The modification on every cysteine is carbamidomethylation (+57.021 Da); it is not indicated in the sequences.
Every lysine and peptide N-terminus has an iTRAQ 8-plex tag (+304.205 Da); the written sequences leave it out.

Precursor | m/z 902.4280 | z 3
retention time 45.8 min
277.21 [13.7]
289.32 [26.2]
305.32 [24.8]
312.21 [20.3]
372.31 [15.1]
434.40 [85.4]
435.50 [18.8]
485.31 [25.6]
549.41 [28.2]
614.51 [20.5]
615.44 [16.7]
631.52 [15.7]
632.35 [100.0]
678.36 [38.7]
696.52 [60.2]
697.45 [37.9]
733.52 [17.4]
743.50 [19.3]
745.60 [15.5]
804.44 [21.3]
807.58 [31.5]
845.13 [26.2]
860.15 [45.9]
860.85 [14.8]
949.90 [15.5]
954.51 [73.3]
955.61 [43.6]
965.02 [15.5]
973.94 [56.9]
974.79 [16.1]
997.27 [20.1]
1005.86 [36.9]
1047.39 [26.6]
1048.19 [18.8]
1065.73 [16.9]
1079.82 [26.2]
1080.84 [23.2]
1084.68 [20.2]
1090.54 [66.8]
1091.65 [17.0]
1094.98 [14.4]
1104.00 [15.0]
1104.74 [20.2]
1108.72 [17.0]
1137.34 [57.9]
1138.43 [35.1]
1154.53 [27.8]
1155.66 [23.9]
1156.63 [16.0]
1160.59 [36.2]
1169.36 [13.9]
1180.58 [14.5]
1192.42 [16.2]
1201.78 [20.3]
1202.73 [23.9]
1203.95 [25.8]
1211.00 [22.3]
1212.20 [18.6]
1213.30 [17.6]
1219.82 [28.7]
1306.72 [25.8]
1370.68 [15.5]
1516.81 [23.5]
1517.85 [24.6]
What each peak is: [(289.32, "y2 +NR"), (549.41, "y4 +IM[+15.9949]"), (678.36, "y5 +E"), (807.58, "y6 +E"), (954.51, "y7 +F"), (1154.53, "y9 +AE"), (1370.68, "y11 +SE"), (1005.86, "y17++"), (434.40, "b1 +E"), (696.52, "b3 +M[+15.9949]D"), (1108.72, "b7-NH3"), (435.50, "b1 iso1"), (955.61, "y7 iso1"), (1155.66, "y9 iso1")]
Top candidate: EM[+15.9949]DTARTPLSEAEFEEIM[+15.9949]NR (prob. 0.90)
Formula: C105[13C]7H181N30[15N]O42S2 | Calculated mass: 2704.2627 Da | Precursor error: -0.2 ppm | Protein: Cleavage and polyadenylation specificity factor subunit 6 (Cpsf6, A6IGS9) | Measured neutral mass: 2704.262 Da | Stretches of unproven order: M2-D3, T4-L9, S10-E11, A12-E13, I17-M18, N19-R20

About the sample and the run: The sample originates from Rattus rattus. Recorded for this sample: material: INS-1E insulinoma cells; strain: INS-1E. Proteins were proteolysed with trypsin. Which instrument and fragmentation? LTQ Orbitrap Velos and CID. MS2 resolution: low (0.5 m/z tolerance).